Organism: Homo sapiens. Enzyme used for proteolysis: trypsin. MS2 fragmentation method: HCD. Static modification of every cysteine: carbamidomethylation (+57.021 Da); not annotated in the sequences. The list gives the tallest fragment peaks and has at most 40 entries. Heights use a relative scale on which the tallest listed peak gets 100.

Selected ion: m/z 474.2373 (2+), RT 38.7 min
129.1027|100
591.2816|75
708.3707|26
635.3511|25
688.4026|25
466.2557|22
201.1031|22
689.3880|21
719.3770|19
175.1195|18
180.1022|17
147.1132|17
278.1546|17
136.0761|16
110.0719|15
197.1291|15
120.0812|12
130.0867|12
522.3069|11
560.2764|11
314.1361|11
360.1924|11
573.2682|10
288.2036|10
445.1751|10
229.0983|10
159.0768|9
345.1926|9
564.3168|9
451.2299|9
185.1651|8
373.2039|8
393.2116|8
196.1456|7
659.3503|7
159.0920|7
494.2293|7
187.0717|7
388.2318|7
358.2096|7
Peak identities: y1 +K at 147.1132, y2 +M at 278.1546, y4 +SE at 494.2293, y5 +P at 591.2816, y6 +K at 719.3770, y6(2+) at 360.1924, b1 +[Acetyl]-W at 229.0983, y1-H2O at 129.1027, y1-NH3 at 130.0867, y5-H2O at 573.2682, a1 at 201.1031, internal PSE at 314.1361, internal PSEM at 445.1751, imm. W at 159.0920
Possible sequences:
1. [Acetyl]-WKPSEMK [99%]
Calculated mass: 946.4582 Da
Intensity explained: 49%
Backbone bonds with an ion: 5 of 6
Measured neutral mass: 946.460 Da
Order not fixed by the main ion series: S4-E5